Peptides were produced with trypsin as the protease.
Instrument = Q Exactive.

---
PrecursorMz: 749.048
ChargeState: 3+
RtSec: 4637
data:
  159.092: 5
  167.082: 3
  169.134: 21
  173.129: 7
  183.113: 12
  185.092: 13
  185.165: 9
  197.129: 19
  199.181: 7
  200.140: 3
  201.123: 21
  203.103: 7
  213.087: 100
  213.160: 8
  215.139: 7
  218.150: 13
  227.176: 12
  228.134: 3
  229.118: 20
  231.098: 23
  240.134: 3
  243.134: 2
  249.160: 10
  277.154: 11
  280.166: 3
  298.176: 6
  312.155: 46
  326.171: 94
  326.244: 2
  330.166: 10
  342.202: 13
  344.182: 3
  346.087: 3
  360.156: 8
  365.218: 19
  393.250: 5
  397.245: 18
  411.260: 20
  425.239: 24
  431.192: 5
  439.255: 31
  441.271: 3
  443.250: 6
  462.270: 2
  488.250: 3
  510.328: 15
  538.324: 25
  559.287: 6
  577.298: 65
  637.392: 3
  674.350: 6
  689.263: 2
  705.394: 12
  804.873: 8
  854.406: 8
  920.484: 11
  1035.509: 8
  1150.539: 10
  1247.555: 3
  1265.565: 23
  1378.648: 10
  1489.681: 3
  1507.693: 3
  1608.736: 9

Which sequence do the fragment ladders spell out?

The precursor sits at m/z 749.048 with charge 3+, so the neutral mass is 2244.122 Da.

y series, read from the C-terminus, starting from water plus a proton (19.018):
y2 218.150: +199.132 = a gap, perhaps A + K
y3 365.218: +147.068 = F
y5 577.298: +212.080 = a gap, perhaps D + P
y6 705.394: +128.096 = K
y8 920.484: +215.090 = a gap, perhaps N + T, or Q + S
y9 1035.509: +115.025 = D
y10 1150.539: +115.030 = D
y11 1265.565: +115.026 = D
y12 1378.648: +113.083 = L/I
y13 1507.693: +129.045 = E
y14 1608.736: +101.043 = T
Whole peptide (MH+) minus the last y ion: 636.39 = a gap that this step does not resolve

b ions in order from the N-terminus, measured from a proton (1.007):
b2 197.129: +196.122 = a gap, perhaps P + V
b3 312.155: +115.026 = D
b4 425.239: +113.084 = L/I
b5 538.324: +113.085 = L/I
b6 637.392: +99.068 = V

Sequence with mass gaps: <gap 196.122>DLLVTELDDD<gap 215.090>K<gap 212.080>F<gap 199.132>. Leu and Ile weigh the same, so both are written L.

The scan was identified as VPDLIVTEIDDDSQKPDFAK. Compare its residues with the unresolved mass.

VP weighs 196.121, for the gap of 196.122.
SQ weighs 215.091, for the gap of 215.090.
PD weighs 212.080, for the gap of 212.080.
AK weighs 199.132, for the gap of 199.132.
Calculated mass 2244.116 Da; observed 2244.122 Da.

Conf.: firm
Assigned peaks: 213.087 is internal-PD; 326.171 is internal-PDL; 577.298 is y5; 312.155 is b3; 439.255 is internal-PDLI; 538.324 is b5; 425.239 is b4; 231.098 is internal-TE; 1265.565 is y11; 201.123 is y2-NH3; 169.134 is a2; 229.118 is internal-DL; 365.218 is y3; 197.129 is b2; 397.245 is a4; 510.328 is a5; 185.092 is internal-PD-CO; 342.202 is internal-DLI; 218.150 is y2; 705.394 is y6; 183.113 is y3(2+); 227.176 is internal-LI; 920.484 is y8; 1150.539 is y10; 1378.648 is y12; 330.166 is internal-VTE; 185.165 is internal-IV-CO; 1608.736 is y14; 213.160 is internal-IV; 804.873 is y14(2+); 854.406 is y15(2+); 1035.509 is y9; 360.156 is internal-PDF; 215.139 is internal-EI-CO; 199.181 is internal-LI-CO; 203.103 is internal-TE-CO; 559.287 is y5-H2O; 443.250 is internal-IVTE; 431.192 is internal-PDFA; 488.250 is internal-KPDF; 1507.693 is y13; 637.392 is b6; 344.182 is internal-TEI; 200.140 is y2-H2O; 1247.555 is y11-H2O; 1489.681 is y13-H2O; 346.087 is internal-DDD; 441.271 is internal-DLIV; 243.134 is internal-EI; 326.244 is internal-LIV